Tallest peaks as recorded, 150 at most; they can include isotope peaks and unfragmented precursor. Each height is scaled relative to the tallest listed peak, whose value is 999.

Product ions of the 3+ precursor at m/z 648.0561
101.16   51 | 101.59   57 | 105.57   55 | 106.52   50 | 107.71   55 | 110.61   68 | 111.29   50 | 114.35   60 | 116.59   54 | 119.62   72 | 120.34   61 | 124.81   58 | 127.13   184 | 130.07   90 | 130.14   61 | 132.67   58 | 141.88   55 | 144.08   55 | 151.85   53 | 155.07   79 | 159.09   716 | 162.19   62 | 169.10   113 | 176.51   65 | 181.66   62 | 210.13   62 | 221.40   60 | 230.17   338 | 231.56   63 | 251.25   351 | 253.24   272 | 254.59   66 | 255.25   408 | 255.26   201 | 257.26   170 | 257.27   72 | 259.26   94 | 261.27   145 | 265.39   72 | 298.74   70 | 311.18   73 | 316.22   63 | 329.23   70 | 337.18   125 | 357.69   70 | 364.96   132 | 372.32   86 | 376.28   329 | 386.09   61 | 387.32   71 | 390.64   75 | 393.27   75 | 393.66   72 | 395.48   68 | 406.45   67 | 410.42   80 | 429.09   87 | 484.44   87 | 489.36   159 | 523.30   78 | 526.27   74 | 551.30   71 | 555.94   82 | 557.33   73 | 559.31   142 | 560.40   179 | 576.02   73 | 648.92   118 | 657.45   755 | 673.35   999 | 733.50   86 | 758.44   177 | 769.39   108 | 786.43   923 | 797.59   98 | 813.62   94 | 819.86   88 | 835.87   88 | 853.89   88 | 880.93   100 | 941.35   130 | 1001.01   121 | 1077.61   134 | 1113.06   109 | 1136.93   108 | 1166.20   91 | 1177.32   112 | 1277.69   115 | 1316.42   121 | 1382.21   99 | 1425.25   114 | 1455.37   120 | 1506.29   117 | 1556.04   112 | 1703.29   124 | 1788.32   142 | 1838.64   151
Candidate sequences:
1. (tmt)-NTNNLWISLPAIK(tmt) | confident, 99%
Chemical formula: C84[13C]8H150N20[15N]2O23 | Error: +0.6 ppm | Share of listed intensity explained: 39% | Bond coverage: 7 of 12 | Neutral mass: 1941.146 Da | Cleavage: one end was not made by the enzyme
Fragment annotation: 127.13: tag reporter; 130.14: tag reporter; 159.09: Imm-W; 230.17: whole tag; 316.22: a1; 329.23: y4 2+; 376.28: y1; 489.36: y2; 559.31: b3; 560.40: y3; 657.45: y4; 673.35: b4; 758.44: a5; 786.43: b5

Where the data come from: The sample material stems from Cyprinodon variegatus. Experimental condition: run type: fraction series; material: liver; sex: male; TMT mix: 5 ethinyl estradiol 100 ng/L pools and 5 solvent control (DMSO) pools; time: 7 days exposure. Protease used: trypsin. The experiment used LTQ Orbitrap Elite as its mass spectrometer.